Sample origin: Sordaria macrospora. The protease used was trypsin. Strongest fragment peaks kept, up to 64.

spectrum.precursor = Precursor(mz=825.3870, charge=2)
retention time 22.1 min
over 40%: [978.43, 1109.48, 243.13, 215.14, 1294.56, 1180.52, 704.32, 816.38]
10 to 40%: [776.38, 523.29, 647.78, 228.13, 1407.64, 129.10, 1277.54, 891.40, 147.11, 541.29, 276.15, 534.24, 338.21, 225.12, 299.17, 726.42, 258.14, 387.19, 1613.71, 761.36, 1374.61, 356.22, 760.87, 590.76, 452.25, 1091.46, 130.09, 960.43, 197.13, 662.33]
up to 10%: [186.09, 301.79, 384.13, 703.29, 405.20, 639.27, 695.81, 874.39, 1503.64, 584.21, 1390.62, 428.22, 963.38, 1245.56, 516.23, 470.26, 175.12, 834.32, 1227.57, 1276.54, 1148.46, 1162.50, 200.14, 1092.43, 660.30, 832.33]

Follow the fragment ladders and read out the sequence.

The neutral mass is 1648.759 Da for the 2+ precursor at m/z 825.3870.

Series: y; read from: C-terminus; start: water plus a proton (19.018):
y1 147.11: +128.09 = K
y2 276.15: +129.04 = E
y3 405.20: +129.05 = E
y4 534.24: +129.04 = E
y5 662.33: +128.09 = K
y6 776.38: +114.05 = N
y7 891.40: +115.02 = D
y8 978.43: +87.03 = S
y9 1109.48: +131.05 = M
y10 1180.52: +71.04 = A
y11 1294.56: +114.04 = N
y12 1407.64: +113.08 = L/I
What remains between the final y ion and the whole peptide (MH+)? 242.13 = a gap (could be E + L/I, or K + N, in either order)

Reading the b ions from the N-terminus, with a proton (1.007) as the start:
b2 243.13: +242.12 = a gap (could be E + L/I, or K + N, in either order)
b3 356.22: +113.09 = L/I
b4 470.26: +114.04 = N
b5 541.29: +71.03 = A
b ion 874.39: +333.10 = a gap (could be M(+15.99) + W, in either order)
b ion 1245.56: +371.17 = an unread stretch
b ion 1374.61: +129.05 = E
b ion 1503.64: +129.03 = E
Spacing between the final b ion and MH+ minus water: 128.12 = K

From these steps alone: {242.12}LNAMSDNKEEEK. I and L are not distinguished.

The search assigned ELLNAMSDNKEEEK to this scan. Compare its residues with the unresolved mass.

EL accounts for the 242.12 gap (calc. 242.127).
Total: 1648.761 Da calculated, 1648.759 Da from the precursor.

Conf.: near certain, 99%
Ion assignments: 129.10 (y_1-H2O), 130.09 (y_1-NH3), 147.11 (y_1), 186.09 (int. NA), 200.14 (int. LN-CO), 215.14 (a_2), 225.12 (b_2-H2O), 228.13 (int. LN), 243.13 (b_2), 258.14 (y_2-H2O), 276.15 (y_2), 299.17 (int. LNA), 338.21 (b_3-H2O), 356.22 (b_3), 387.19 (y_3-H2O), 405.20 (y_3), 452.25 (b_4-H2O), 470.26 (b_4), 516.23 (y_4-H2O), 523.29 (b_5-H2O), 534.24 (y_4), 541.29 (b_5), 590.76 (y_10++), 639.27 (y_11-NH3++), 647.78 (y_11++), 662.33 (y_5), 695.81 (y_12-NH3++), 704.32 (y_12++), 760.87 (y_13++), 776.38 (y_6), 816.38 (p-H2O++), 874.39 (b_8), 891.40 (y_7), 960.43 (y_8-H2O), 978.43 (y_8), 1091.46 (y_9-H2O), 1092.43 (y_9-NH3), 1109.48 (y_9), 1162.50 (y_10-H2O), 1180.52 (y_10), 1227.57 (b_11-H2O), 1245.56 (b_11), 1276.54 (y_11-H2O), 1277.54 (y_11-NH3), 1294.56 (y_11), 1374.61 (b_12), 1390.62 (y_12-NH3), 1407.64 (y_12), 1503.64 (b_13)